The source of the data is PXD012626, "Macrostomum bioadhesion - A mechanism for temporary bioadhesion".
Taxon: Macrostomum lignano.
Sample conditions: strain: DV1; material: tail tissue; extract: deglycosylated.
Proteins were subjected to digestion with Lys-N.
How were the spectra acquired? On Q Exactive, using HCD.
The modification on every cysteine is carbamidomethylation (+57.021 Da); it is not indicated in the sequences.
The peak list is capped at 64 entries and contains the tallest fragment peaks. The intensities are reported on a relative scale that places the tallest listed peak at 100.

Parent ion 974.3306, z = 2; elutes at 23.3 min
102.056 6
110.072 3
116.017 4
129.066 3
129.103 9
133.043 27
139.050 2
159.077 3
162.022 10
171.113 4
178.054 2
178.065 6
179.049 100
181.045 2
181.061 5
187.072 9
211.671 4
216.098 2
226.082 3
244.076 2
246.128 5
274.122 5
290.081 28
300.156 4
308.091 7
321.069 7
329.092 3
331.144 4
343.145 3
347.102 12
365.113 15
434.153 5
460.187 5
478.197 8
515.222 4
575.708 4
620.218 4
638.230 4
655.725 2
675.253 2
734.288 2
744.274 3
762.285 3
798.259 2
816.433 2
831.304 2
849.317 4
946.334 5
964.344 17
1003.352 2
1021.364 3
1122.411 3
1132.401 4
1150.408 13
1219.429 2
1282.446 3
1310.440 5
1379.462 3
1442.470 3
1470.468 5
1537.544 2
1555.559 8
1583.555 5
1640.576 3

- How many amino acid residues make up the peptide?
  The peptide has 16 residues.

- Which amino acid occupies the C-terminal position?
  Cysteine (C)

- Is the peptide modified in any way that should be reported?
  No, nothing to report.

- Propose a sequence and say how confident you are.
  ENDRCSSDGECCLGEC
How sure: secure

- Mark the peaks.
  102.056: a1
133.043: imm(C(cam))
159.077: int(GE-CO)
171.113: int(LG)
179.049: y1
187.072: int(GE)
216.098: a2
226.082: b2-H2O
246.128: int(CL-CO)
274.122: int(CL)
290.081: y2-H2O
300.156: int(LGE)
308.091: y2
321.069: int(CC)
331.144: int(CLG)
347.102: y3-H2O
365.113: y3
434.153: int(CCL)
460.187: y4-H2O
478.197: y4
515.222: b4
575.708: b10(2+)
620.218: y5-H2O
638.230: y5
655.725: b11(2+)
675.253: b5
734.288: a6
744.274: b6-H2O
762.285: b6
798.259: y6
831.304: b7-H2O
849.317: b7
946.334: b8-H2O
964.344: b8
1003.352: b9-H2O
1021.364: b9
1122.411: a10
1132.401: b10-H2O
1150.408: b10
1282.446: a11
1310.440: b11
1442.470: a12
1470.468: b12
1555.559: a13
1583.555: b13
1640.576: b14

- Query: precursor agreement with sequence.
  Calculated m/z 974.3322 implies an error of -1.7 ppm.

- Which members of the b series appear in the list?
  b4, b5, b6, b7, b8, b9, b10, b11, b12, b13 and b14.